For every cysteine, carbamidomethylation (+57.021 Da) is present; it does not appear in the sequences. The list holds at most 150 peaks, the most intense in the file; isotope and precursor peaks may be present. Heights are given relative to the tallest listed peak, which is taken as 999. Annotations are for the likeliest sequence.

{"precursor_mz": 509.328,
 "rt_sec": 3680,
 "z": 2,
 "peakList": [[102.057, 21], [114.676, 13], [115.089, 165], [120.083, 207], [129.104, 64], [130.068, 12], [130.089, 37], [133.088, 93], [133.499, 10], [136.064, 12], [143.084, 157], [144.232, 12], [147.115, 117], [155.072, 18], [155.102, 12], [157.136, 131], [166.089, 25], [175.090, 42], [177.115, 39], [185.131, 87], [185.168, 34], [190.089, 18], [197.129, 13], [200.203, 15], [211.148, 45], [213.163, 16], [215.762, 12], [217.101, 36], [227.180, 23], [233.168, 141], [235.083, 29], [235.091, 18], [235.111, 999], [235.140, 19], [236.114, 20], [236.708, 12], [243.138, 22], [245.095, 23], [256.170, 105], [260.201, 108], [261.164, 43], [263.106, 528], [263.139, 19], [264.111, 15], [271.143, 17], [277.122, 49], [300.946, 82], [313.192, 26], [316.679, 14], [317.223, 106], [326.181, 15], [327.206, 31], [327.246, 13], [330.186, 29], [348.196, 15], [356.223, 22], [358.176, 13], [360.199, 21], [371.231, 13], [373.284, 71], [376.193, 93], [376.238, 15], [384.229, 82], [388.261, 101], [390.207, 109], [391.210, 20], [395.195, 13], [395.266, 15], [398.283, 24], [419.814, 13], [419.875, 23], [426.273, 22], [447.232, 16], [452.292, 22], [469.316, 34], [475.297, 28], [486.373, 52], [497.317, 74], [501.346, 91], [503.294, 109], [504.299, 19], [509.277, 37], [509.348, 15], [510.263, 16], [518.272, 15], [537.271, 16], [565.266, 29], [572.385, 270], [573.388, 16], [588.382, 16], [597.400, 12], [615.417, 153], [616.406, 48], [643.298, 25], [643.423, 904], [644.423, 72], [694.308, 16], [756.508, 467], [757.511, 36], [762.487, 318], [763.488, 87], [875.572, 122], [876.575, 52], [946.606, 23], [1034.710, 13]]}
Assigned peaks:
  147.115 y1 +K
  260.201 y2 +L
  373.284 y3 +I
  486.373 y4 +I
  615.417 y5 +E
  762.487 y6 +F
  875.572 y7 +L
  946.606 y8 +A
  143.084 b2 +AA
  256.170 b3 +L
  129.104 y1-18
  130.089 y1-17
  597.400 y5-18
  115.089 a2
  356.223 int EII
  390.207 int LFE
  503.294 int LFEI
  102.057 imm. E
  120.083 imm. F
  391.210 int LFE iso1
  504.299 int LFEI iso1
  763.488 y6 iso1
  876.575 y7 iso1
ID: AALFEIILK
Reliability: confident, 99%
Close rivals: none
Mods: none
Chemical formula: C50H84N10O12
Theoretical neutral mass: 1016.6270 Da
Cleavages seen: 8 of 8
Protein: Putative transcriptional regulator, TetR family (BTBSAS_160026, A0A1D2JTL8)
Location: 50-58
Organism: Brochothrix thermosphacta
Neutral mass: 1016.641 Da
Stretches of unproven order: none
Another precursor seems to contribute: DFIAALAGLK [z=2] - b2 263.106, y3 317.223, b3 376.193, y4 388.261, b4 447.232, y5 501.346, b5 518.272, y6 572.385, y7 643.423, y8 756.508

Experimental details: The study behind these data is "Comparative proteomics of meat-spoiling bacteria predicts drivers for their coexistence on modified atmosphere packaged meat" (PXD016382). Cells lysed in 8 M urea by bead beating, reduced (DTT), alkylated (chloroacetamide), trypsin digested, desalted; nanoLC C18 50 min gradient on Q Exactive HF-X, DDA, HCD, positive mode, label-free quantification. The digesting enzyme was trypsin. Acquired on Q Exactive HF-X with HCD.